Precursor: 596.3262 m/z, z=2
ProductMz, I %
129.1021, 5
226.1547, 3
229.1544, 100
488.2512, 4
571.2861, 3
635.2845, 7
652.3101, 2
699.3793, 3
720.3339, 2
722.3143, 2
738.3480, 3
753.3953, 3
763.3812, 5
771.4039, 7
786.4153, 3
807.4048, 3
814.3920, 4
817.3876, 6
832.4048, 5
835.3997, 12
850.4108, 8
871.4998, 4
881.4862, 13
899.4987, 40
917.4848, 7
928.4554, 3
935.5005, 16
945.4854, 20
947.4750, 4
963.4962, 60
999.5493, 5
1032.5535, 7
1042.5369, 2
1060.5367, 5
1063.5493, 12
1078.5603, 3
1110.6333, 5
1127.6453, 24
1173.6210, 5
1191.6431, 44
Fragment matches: 229.1544 is y2 +PL; 1063.5493 is y9; 226.1547 is b2 +KP; 488.2512 is b4 +FD; 635.2845 is b5 +M(ox); 763.3812 is b6 +K; 850.4108 is b7 +S; 963.4962 is b8 +I; 999.5493 is y9-CH4SO; 571.2861 is b5-CH4SO; 699.3793 is b6-CH4SO; 786.4153 is b7-CH4SO; 832.4048 is b7-H2O; 899.4987 is b8-CH4SO; 945.4854 is b8-H2O; 1042.5369 is b9-H2O; 935.5005 is a8; 1191.6431 is p; 722.3143 is int PFDM(ox)KS
Best match: KPFDM(ox)KSIPL
ID confidence: 99%
Bonds covered: 7 of 9
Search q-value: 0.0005
Residues whose order the peaks leave open: F3-D4, P9-L10

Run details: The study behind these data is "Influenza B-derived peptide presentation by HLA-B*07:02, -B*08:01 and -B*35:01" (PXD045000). The sample was obtained from Homo sapiens. Conditions of this sample: strain: C1R.B*07:02; material: B-lymphoblastoid cells; genotype: transfected with HLA-B*07:02; treatment: uninfected; extract: HLA class I peptides immunopurified with W6/32 antibody; fraction: pool 3. These peptides were analyzed without prior protease digestion. Data were collected on Q Exactive.